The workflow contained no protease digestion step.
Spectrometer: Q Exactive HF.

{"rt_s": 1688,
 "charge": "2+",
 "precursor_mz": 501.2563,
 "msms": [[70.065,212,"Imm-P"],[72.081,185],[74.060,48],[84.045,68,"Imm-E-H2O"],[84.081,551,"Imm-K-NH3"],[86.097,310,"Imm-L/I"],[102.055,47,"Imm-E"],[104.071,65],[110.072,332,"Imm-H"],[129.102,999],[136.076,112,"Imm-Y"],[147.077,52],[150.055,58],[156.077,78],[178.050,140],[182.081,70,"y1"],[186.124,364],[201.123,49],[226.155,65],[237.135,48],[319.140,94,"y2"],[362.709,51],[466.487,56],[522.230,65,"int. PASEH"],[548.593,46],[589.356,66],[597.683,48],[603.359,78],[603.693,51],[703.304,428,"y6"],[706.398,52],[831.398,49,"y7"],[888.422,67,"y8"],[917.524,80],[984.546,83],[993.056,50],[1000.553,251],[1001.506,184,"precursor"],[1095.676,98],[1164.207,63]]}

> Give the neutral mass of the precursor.
It comes to 1000.498 Da, via (m/z − 1.00728) × 2.

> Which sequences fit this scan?
  IGKPASEHY (prob. 98%)

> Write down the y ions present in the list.
y1, y2, y6, y7 and y8.

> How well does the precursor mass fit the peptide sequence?
Theoretical m/z = 501.2562, thus error = +0.3 ppm.

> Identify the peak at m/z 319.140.
Peak at m/z 319.140, assigned y2: the last 2 residues (HY), charge 1+.